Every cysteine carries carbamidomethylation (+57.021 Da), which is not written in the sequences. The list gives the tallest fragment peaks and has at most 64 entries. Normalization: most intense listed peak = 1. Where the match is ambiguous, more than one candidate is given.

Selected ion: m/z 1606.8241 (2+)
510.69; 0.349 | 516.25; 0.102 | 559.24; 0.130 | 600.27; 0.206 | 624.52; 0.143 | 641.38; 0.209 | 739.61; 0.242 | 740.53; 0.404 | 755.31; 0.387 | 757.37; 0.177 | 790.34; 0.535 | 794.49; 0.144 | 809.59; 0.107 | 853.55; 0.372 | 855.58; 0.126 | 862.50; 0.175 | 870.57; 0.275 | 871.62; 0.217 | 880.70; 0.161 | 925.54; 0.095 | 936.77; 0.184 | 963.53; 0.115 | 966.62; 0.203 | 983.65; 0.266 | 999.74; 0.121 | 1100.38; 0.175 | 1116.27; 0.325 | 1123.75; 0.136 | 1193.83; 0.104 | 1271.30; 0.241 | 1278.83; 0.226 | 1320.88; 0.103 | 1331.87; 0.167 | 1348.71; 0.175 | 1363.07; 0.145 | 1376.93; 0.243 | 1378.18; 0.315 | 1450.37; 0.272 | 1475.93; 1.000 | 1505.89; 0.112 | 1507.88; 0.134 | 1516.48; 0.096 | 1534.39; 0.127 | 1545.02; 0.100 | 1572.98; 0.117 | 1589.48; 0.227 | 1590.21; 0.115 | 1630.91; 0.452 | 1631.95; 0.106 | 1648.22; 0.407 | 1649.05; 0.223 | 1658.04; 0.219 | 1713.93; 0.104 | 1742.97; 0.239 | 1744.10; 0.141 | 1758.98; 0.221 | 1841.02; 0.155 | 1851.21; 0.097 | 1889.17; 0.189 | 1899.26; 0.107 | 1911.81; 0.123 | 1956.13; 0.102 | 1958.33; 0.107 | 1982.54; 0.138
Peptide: QADVIMVLLPDEIQGDVYKNEIEPNLEK
Assignment confidence: 0.90
PTMs: none
Calculated mass: 3211.6322 Da
Precursor error: +0.4 ppm
Share of listed intensity explained: 40%
Bonds covered: 8 of 27
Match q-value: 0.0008
Precursor neutral mass: 3211.634 Da
Stretches of unproven order: Q1-V7, P10-E12, I13-Q14, G15-D16, Y18-E23, P24-K28
Explained peaks:
- y5, 600.27
- b6-NH3, 641.38
- b7-H2O, 739.61
- b7-NH3, 740.53
- b7, 757.37
- b8-NH3, 853.55
- b8, 870.57
- b9-NH3, 966.62
- b9, 983.65
- y11, 1376.93
- y12, 1475.93
- y13-H2O, 1572.98
- y14-NH3, 1630.91
- y14-NH3 isotope, 1631.95
- y14, 1648.22
- y14 isotope, 1649.05
- y15-NH3, 1758.98
- y16, 1889.17

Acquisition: The sample derives from Staphylococcus aureus subsp. aureus str. Newman. Recorded for this sample: strain: Newman; material: cells; medium: chemically defined medium without methionine; treatment: methionine addition after methionine deprivation; dose: 10 mM methionine. Digestion enzyme: trypsin. Fragment masses are of low resolution, good to about 0.5 m/z.